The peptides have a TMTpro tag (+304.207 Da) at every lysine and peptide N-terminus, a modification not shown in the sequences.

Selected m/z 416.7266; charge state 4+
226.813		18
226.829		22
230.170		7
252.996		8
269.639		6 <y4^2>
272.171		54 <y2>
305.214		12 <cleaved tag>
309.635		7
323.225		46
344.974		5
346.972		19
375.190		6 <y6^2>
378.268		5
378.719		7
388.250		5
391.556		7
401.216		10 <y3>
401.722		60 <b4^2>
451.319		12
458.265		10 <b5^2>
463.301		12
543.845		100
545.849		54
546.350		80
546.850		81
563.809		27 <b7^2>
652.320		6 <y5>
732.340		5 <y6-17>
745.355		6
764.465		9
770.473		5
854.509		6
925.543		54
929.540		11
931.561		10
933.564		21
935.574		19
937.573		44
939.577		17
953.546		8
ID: T(+27.99)RPDLPNHEPR [80%]

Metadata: Digest: trypsin. Acquisition was done on Orbitrap Fusion Lumos.